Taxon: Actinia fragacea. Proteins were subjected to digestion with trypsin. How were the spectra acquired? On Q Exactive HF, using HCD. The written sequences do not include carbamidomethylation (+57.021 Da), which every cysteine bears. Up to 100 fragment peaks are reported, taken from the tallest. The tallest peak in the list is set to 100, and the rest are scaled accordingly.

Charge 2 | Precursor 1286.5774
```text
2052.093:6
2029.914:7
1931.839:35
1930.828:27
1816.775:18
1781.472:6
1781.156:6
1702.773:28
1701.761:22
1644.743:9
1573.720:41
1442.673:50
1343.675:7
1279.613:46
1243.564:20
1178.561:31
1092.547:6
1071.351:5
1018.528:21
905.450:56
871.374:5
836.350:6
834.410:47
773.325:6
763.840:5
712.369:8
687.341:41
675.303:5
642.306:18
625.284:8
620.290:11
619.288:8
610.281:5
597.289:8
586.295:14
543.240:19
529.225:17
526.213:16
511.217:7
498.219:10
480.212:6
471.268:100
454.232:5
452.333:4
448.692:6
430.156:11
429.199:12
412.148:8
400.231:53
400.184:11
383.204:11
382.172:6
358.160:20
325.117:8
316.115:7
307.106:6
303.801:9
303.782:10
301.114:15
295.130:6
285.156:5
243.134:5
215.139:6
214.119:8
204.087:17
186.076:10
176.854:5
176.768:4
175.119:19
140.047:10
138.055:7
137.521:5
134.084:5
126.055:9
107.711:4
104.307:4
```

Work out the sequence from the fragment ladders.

Precursor m/z = 1286.5774, charge = 2+, neutral mass = 2571.140 Da.

The y series goes from the C-terminus, and its starting value is water plus a proton (19.018):
y1 175.119: +156.101 = R
y3 400.231: +225.112 = maybe P + Q; order not shown
y4 471.268: +71.037 = A
y5 586.295: +115.027 = D
y6 687.341: +101.046 = T
y7 834.410: +147.069 = F
y8 905.450: +71.040 = A
y9 1018.528: +113.078 = L/I
y10 1178.561: +160.033 = C(+57.02)
y11 1279.613: +101.052 = T
y12 1442.673: +163.060 = Y
y13 1573.720: +131.047 = M
y14 1644.743: +71.023 = A
y15 1701.761: +57.018 = G
y16 1816.775: +115.014 = D
y17 1930.828: +114.053 = N
y18 2029.914: +99.086 = V
Intact peptide (MH+) less the final y ion: 542.23 = an open gap

Starting from a proton (1.007), the b series reads from the N-terminus:
b2 243.134: +242.127 = maybe E + L/I, or K + N; order not shown
b3 358.160: +115.026 = D
b4 429.199: +71.039 = A
b5 543.240: +114.041 = N
b6 642.306: +99.066 = V
b8 871.374: +229.068 = maybe D + N; order not shown

These singly charged ions give only part of the sequence: [242.127]DANVNDGAMYTCLAFTDA[225.112]R. Leu and Ile weigh the same, so both are written L.

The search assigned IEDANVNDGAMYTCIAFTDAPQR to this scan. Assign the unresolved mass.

242.127: IE, 242.127 by calculation
225.112: PQ, 225.111 by calculation
Calculated mass 2571.137 Da; observed 2571.140 Da.

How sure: confident
Assignments:
175.119: y(1)
214.119: NV internal
215.139: a(2)
243.134: b(2)
285.156: ANV internal
301.114: DAN internal
316.115: EDA internal
358.160: b(3)
383.204: y(3)-NH3
400.184: DANV internal
400.231: y(3)
429.199: b(4)
430.156: EDAN internal
471.268: y(4)
526.213: b(5)-NH3
543.240: b(5)
586.295: y(5)
625.284: b(6)-NH3
642.306: b(6)
687.341: y(6)
834.410: y(7)
871.374: b(8)
905.450: y(8)
1018.528: y(9)
1178.561: y(10)
1279.613: y(11)
1442.673: y(12)
1573.720: y(13)
1644.743: y(14)
1701.761: y(15)
1702.773: y(15)+i
1816.775: y(16)
1930.828: y(17)
1931.839: y(17)+i
2029.914: y(18)